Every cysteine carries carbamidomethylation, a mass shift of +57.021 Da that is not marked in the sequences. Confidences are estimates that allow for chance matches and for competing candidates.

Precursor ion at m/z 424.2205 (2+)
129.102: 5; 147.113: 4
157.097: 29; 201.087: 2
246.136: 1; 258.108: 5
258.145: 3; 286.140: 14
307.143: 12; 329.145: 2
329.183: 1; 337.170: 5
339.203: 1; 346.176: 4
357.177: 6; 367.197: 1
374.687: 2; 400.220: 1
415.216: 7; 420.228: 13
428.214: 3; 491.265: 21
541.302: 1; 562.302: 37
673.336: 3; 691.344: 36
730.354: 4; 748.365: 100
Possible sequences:
#1 VGEAALCK 99%
Modifications: only the fixed ones; Molecular formula: C35H62N10O12S; Error: -0.6 ppm; Cleavages seen: 7 of 7; Residues the ladder does not order: none
Annotated peaks: y7+ 748.365 | y5+ 562.302 | y6+ 691.344 | b2+ 157.097 | y4+ 491.265 | b3+ 286.140 | y3+ 420.228 | y2+ 307.143 | parent-H2O++ 415.216 | b4+ 357.177 | a2+ 129.102 | y6-H2O++ 337.170 | internal GEA 258.108 | y1+ 147.113 | y7-H2O+ 730.354 | y6++ 346.176 | b5+ 428.214 | a3+ 258.145 | y6-H2O+ 673.336 | y7++ 374.687 | internal EA 201.087 | internal GEAA 329.145 | a5+ 400.220 | y4++ 246.136 | a4+ 329.183 | b6+ 541.302

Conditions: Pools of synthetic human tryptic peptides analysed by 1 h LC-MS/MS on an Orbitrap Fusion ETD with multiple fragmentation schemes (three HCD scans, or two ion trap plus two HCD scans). Recorded for this sample: run type: standard. Fragmented using HCD. The peptides are synthetic standards.